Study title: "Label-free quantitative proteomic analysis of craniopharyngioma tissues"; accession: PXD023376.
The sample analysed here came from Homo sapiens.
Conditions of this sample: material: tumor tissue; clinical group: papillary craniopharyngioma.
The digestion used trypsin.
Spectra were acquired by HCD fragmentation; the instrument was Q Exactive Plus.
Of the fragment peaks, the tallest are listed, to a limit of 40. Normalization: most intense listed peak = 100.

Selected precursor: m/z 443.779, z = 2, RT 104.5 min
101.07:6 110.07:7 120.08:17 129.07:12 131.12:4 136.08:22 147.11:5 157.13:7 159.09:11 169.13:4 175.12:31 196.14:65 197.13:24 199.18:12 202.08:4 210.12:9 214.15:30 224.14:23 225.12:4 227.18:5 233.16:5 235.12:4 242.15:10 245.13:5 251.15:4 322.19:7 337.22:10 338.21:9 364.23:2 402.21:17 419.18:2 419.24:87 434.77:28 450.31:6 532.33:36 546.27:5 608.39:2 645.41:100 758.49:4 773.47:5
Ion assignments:
175.12,y1 +R
322.19,y2 +F
419.24,y3 +P
532.33,y4 +L
645.41,y5 +L
758.49,y6 +I
242.15,b2 +QI
402.21,y3-NH3
224.14,b2-H2O
225.12,b2-NH3
337.22,b3-H2O
338.21,b3-NH3
450.31,b4-H2O
101.07,a1
214.15,a2
434.77,p-H2O(2+)
199.18,int(IL-CO)
227.18,int(IL)
245.13,int(PF)
120.08,F immonium
Best candidate: QILLPFR (99%)
PTMs: none
Elemental formula: C43H71N11O9
Calculated mass: 885.5436 Da
Matched intensity: 69%
Bond coverage: 6 of 6
Residues whose order the peaks leave open: none